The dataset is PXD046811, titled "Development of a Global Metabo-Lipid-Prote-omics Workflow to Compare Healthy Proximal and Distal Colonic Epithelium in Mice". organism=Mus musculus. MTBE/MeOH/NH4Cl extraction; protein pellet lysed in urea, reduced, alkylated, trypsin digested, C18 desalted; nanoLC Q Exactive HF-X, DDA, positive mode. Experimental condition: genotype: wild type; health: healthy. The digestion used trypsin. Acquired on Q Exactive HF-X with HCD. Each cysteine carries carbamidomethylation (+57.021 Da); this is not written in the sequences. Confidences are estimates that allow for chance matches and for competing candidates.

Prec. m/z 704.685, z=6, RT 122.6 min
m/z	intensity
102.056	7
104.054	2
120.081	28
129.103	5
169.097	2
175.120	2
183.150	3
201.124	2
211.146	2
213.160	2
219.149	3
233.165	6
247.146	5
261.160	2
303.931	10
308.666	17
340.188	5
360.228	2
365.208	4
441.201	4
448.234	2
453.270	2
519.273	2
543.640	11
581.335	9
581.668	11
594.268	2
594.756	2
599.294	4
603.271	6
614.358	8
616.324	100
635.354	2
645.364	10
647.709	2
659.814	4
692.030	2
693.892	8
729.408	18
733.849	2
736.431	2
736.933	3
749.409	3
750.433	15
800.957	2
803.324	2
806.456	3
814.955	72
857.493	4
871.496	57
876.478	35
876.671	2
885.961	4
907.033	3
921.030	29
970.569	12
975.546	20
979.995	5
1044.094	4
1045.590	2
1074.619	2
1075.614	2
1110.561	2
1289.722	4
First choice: QLHHACDTLELFPIDDVFLGMCLEVLGVKPTGHEGFK
Est. probability: 60%
Alternatives: none in contention
Precursor neutral mass: 4222.066 Da
Fragment matches:
635.354,y12++
749.409,y14++
885.961,y16++
979.995,y18++
603.271,b10++
659.814,b11++
129.103,y1-H2O
599.294,y5-H2O
594.268,b10-H2O++
594.756,b10-NH3++
102.056,E immonium
104.054,M immonium
120.081,F immonium
Probable second peptide in the scan: KAQLVVIAHDVDPIELVVFLPALCR (4+), giving y1 175.120, y3 448.234, y4 519.273, y5 616.324, y6 729.408, y7 876.478, y8 975.546, y9 1074.619, b12 1289.722